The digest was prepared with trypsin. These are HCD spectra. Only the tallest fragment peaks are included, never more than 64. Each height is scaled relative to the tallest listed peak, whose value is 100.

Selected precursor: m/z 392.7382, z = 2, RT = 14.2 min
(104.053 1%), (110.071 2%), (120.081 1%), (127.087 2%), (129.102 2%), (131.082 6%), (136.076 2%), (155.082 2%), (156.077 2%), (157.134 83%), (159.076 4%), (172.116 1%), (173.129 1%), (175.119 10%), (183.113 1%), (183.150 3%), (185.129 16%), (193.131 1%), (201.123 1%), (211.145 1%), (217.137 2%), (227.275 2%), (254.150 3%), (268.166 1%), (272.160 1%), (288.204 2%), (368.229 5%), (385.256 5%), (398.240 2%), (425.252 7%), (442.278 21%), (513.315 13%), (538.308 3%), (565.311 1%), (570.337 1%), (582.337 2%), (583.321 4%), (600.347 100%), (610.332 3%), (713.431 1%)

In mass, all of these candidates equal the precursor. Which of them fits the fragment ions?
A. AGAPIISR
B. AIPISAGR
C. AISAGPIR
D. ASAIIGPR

C, that is, AISAGPIR.

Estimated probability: 99%
Fragment matches:
  127.09 internal-GP-28
  131.08 internal-SA-28
  155.08 internal-GP
  157.13 a2
  159.08 internal-SA
  173.13 internal-IS-28
  175.12 y1
  183.11 internal-IS-18
  183.15 internal-PI-28
  185.13 b2
  201.12 internal-IS
  211.15 internal-PI
  254.15 b3-18
  268.17 internal-GPI
  272.16 b3
  288.20 y2
  368.23 y3-17
  385.26 y3
  425.25 y4-17
  442.28 y4
  513.32 y5
  582.34 y6-18
  583.32 y6-17
  600.35 y6
  713.43 y7